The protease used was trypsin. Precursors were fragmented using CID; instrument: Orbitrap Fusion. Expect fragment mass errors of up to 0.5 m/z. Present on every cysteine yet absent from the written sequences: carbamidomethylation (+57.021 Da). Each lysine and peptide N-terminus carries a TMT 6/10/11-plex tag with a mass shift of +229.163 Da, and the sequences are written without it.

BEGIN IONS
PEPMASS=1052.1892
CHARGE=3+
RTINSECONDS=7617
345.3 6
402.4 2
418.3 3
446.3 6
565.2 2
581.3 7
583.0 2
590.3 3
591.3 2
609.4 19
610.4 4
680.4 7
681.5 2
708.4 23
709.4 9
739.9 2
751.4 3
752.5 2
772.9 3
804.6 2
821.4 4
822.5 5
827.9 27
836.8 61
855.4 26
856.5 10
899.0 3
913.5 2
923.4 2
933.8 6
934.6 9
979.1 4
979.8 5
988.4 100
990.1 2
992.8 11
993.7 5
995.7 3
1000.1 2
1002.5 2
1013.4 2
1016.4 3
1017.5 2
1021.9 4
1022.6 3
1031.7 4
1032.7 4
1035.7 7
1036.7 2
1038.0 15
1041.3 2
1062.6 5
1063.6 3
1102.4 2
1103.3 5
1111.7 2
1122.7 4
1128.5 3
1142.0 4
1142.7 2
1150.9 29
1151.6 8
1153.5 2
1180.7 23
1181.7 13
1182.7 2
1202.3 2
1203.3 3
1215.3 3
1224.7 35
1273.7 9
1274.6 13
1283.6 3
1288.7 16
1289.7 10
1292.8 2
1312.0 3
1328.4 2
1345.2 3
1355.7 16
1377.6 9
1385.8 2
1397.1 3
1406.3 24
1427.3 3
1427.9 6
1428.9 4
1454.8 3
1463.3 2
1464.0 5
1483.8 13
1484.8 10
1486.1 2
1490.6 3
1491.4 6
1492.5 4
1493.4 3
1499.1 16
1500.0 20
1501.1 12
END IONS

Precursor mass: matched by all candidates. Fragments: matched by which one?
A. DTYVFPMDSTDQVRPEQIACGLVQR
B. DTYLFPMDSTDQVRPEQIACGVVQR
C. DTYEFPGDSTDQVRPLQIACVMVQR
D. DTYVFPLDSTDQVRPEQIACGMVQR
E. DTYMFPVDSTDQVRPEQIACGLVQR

Answer: D

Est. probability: 0.99
Matched peaks: y17(2+) (988.4) | y14(2+) (836.8) | y20(2+) (1150.9) | b5 (855.4) | b4 (708.4) | b8 (1180.7) | b3 (609.4) | y11 (1288.7) | b16-H2O(2+) (1038.0) | b11 (1483.8) | b8 M+1 (1181.7) | y11 M+1 (1289.7) | b11 M+1 (1484.8) | b5 M+1 (856.5) | y22(2+) (1273.7) | b4 M+1 (709.4) | b22(2+) (1377.6) | b1 (345.3) | b2 (446.3) | y9 (1062.6) | y7 (821.4) | b3 M+1 (610.4) | y5 (590.3) | y9 M+1 (1063.6) | a2 (418.3) | b19(2+) (1203.3) | y3 (402.4)